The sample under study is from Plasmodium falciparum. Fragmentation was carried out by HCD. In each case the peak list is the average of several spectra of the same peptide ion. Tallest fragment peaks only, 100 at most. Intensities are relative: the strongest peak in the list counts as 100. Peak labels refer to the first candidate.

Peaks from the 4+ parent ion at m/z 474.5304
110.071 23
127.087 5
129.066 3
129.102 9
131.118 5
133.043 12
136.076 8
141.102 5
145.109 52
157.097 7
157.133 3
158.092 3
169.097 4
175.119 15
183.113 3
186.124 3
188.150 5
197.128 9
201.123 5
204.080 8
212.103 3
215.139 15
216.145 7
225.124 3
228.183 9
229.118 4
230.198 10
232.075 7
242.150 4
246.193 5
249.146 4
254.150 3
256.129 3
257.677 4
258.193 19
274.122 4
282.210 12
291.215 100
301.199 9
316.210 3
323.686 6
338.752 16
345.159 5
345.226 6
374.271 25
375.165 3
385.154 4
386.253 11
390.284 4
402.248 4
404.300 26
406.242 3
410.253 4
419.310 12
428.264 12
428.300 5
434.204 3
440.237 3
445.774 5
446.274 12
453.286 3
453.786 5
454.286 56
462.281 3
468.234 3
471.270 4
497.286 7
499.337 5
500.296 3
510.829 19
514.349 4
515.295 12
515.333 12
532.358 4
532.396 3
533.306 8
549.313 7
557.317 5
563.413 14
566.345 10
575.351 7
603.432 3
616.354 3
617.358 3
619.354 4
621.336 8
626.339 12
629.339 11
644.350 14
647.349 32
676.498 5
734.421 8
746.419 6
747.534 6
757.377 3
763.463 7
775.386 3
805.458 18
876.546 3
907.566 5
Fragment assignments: imm(C(cam)) = 133.043; intact tag = 145.109; internal-VE-CO = 201.123; internal-C(+57.02)A-CO = 204.080; internal-VE = 229.118; a1 = 230.198; internal-C(+57.02)A = 232.075; b1 = 258.193; internal-IC(+57.02) = 274.122; y2^2 = 282.210; y1 = 291.215; y3^2 = 338.752; internal-IC(+57.02)A = 345.159; b2 = 345.226; y4^2 = 374.271; b3-H2O = 428.264; y5-NH3^2 = 445.774; b3 = 446.274; y5^2 = 454.286; y6^2 = 510.829; b4-H2O = 515.295; b4 = 533.306; y2 = 563.413; y7-H2O^2 = 566.345; y7^2 = 575.351; internal-C(+57.02)AIK(+144.10) = 617.358; a5 = 619.354; b5-H2O = 629.339; b5 = 647.349; y3 = 676.498; b6 = 746.419; y4 = 747.534; y5 = 907.566
Putative IDs: {"(+144.10)-LSTSNVEIC(+57.02)AIK(+144.10)K(+144.10)": "99%"}
Modified residues: an iTRAQ 4-plex tag on the N-terminus, carbamidomethylation on C9, an iTRAQ 4-plex tag on K12 and an iTRAQ 4-plex tag on K13
Calculated mass: 1894.0923 Da
Explained intensity: 55%
Order not fixed by the main ion series: none